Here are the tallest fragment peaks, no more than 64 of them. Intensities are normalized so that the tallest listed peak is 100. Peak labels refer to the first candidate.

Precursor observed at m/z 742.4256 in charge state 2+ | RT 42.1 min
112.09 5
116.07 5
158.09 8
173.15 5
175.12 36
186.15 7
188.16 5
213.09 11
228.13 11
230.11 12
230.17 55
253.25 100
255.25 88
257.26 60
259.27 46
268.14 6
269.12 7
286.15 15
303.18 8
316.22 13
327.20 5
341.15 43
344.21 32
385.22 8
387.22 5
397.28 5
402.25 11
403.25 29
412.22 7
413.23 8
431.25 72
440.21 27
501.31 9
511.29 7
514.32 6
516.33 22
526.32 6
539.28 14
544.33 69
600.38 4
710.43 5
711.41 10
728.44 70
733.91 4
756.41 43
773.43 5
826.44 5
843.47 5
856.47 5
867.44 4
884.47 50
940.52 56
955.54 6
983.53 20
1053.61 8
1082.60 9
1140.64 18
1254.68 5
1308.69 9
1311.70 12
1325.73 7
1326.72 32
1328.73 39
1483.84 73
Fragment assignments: 175.12 (y1 +R), 303.18 (y2 +Q), 402.25 (y3 +V), 501.31 (y4 +V), 600.38 (y5 +V), 728.44 (y6 +Q), 843.47 (y7 +D), 940.52 (y8 +P), 1053.61 (y9 +L), 1140.64 (y10 +S), 344.21 (b1 +(tmt)-N), 431.25 (b2 +S), 544.33 (b3 +L), 756.41 (b5 +PD), 884.47 (b6 +Q), 983.53 (b7 +V), 1082.60 (b8 +V), 158.09 (y1-NH3), 286.15 (y2-NH3), 385.22 (y3-NH3), 711.41 (y6-NH3), 826.44 (y7-NH3), 413.23 (b2-H2O), 526.32 (b3-H2O), 867.44 (b6-NH3), 316.22 (a1), 403.25 (a2), 516.33 (a3), 856.47 (a6), 955.54 (a7), 733.91 (prec-NH3++), 1483.84 (prec), 213.09 (int(PD)), 228.13 (int(QV)), 327.20 (int(QVV)), 341.15 (int(PDQ)), 440.21 (int(PDQV)), 539.28 (int(PDQVV)), 112.09 (imm R-NH3), 230.17 (whole tag)
Suggested sequence: (tmt)-NSLPDQVVVQR - 0.99
Mods: a TMT 6/10/11-plex tag on the N-terminus
Chemical formula: C61[13C]4H111N18[15N]O20
Share of listed intensity explained: 65%
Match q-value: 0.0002
Observed mass: 1482.837 Da

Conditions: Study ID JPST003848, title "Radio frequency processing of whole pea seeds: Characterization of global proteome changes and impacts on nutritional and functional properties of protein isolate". Derived from Lathyrus oleraceus subsp. oleraceus. Recorded for this sample: material: seed protein isolate. Protease: trypsin. Which instrument? Q Exactive.